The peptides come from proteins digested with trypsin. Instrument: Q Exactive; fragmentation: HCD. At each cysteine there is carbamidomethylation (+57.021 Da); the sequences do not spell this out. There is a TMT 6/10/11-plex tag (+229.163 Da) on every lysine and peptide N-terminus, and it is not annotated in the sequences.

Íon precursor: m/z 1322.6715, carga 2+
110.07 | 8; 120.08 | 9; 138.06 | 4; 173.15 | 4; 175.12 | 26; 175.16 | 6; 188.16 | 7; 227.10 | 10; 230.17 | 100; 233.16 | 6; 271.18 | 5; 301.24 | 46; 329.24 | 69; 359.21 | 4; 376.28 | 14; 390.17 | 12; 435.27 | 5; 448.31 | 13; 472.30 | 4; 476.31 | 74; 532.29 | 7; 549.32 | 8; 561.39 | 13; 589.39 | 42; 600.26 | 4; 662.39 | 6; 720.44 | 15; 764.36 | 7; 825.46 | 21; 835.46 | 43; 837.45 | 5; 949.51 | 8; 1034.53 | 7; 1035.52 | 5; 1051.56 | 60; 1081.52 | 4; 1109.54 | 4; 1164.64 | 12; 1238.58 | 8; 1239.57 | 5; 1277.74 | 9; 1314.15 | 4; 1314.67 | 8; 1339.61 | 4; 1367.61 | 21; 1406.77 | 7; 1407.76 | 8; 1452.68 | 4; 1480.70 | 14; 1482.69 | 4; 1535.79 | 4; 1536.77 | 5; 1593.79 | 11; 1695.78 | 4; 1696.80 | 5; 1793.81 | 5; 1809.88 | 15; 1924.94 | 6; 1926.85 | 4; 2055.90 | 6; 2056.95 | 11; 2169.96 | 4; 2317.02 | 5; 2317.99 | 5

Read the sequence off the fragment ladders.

The precursor, m/z 1322.6715 with charge state 2+, has neutral mass 2643.328 Da.

Reading from the C-terminal end, the y series starts at water plus a proton (19.018):
y1 175.12: +156.10 = R
y3 435.27: +260.15 = a mass that would fit F + L/I
y4 549.32: +114.05 = N
y5 662.39: +113.07 = L/I
y6 825.46: +163.07 = Y
y8 1051.56: +226.10 = a mass that would fit E + P
y9 1164.64: +113.08 = L/I
y10 1277.74: +113.10 = L/I
y11 1406.77: +129.03 = E
y? 1809.88: +403.11 = residues not identified by this step
Subtracting the last y ion from MH+: 834.46 = residues not identified by this step

Reading the b ions from the N-terminus, with a proton (1.007) as the start:
b1 329.24: +328.23 = V with the terminal +229.16
b2 476.31: +147.07 = F
b3 589.39: +113.08 = L/I
b4 720.44: +131.05 = M
b5 835.46: +115.02 = D
b6 949.51: +114.05 = N
b7 1109.54: +160.03 = C(+57.02)
b8 1238.58: +129.04 = E
b9 1367.61: +129.03 = E
b10 1480.70: +113.09 = L/I
b11 1593.79: +113.09 = L/I

Result: VFLMDNCEELL(226.10 Da)YLN(260.15 Da)R, incomplete where a mass is shown. Leu and Ile weigh the same, so both are written L.

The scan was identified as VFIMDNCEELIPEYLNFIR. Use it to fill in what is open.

PE accounts for the 226.10 gap (calc. 226.095).
FI accounts for the 260.15 gap (calc. 260.152).
Calculated mass 2643.328 Da; observed 2643.328 Da.

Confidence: secure, 99%
Fragment annotation: 175.12 -> y1, 435.27 -> y3, 549.32 -> y4, 662.39 -> y5, 825.46 -> y6, 1051.56 -> y8, 1164.64 -> y9, 1277.74 -> y10, 1406.77 -> y11, 1809.88 -> y14, 329.24 -> b1, 476.31 -> b2, 589.39 -> b3, 720.44 -> b4, 835.46 -> b5, 949.51 -> b6, 1109.54 -> b7, 1238.58 -> b8, 1367.61 -> b9, 1480.70 -> b10, 1593.79 -> b11, 271.18 -> y2-NH3, 532.29 -> y4-NH3, 1034.53 -> y8-NH3, 301.24 -> a1, 448.31 -> a2, 561.39 -> a3, 1314.15 -> parent-NH3^2+, 227.10 -> internal PE, 390.17 -> internal PEY, 764.36 -> internal PEYLNF, 120.08 -> imm. F, 230.17 -> tag ion